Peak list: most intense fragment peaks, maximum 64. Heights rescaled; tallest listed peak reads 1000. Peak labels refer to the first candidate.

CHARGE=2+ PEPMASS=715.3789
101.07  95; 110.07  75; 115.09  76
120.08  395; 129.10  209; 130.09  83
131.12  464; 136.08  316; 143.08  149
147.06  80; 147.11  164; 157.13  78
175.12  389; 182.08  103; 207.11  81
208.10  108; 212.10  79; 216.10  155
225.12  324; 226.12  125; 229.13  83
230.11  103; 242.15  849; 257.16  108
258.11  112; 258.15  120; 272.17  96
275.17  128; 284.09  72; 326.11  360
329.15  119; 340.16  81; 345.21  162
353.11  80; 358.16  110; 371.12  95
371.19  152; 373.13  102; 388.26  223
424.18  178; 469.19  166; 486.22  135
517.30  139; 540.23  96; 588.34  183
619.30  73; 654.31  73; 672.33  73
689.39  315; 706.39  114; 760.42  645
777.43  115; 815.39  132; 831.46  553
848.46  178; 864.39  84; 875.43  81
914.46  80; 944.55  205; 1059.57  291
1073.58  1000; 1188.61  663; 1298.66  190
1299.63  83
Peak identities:
  147.11 y1 +K
  275.17 y2 +Q
  388.26 y3 +L
  517.30 y4 +E
  588.34 y5 +A
  689.39 y6 +T
  760.42 y7 +A
  831.46 y8 +A
  944.55 y9 +L
  1059.57 y10 +D
  1188.61 y11 +E
  242.15 b2 +LQ
  371.19 b3 +E
  486.22 b4 +D
  129.10 y1-H2O
  130.09 y1-NH3
  257.16 y2-H2O
  258.15 y2-NH3
  1298.66 y12-H2O
  1299.63 y12-NH3
  225.12 b2-NH3
  469.19 b4-NH3
  115.09 AA-CO internal
  143.08 AA internal
  230.11 QE-CO internal
  258.11 QE internal
  358.16 EDL internal
  101.07 imm Q
Match: LQEDLAATAELQK
Confidence: 0.99
Modified residues: none | Error: -1.9 ppm | Cleavages seen: 11 of 12 | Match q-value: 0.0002 | Protein's organism: Sordaria macrospora | Measured neutral mass: 1428.743 Da | Order not shown by the fragments: L1-Q2

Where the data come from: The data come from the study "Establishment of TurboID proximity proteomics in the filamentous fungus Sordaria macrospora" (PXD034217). The sample was taken from Sordaria macrospora. Experimental condition: material: mycelium; medium: Sordaria Westergaard's medium with 50 nM biotin and 40 mg/L arginine; time: 4 days growth; treatment: biotin boost 10 µM, 30 min; extract: biotin affinity purification (Strep-Tactin). The proteins had been digested by trypsin. Instrument for these spectra: Q Exactive HF. Fragment m/z values are singly charged equivalents where a charge could be assigned, and as recorded otherwise.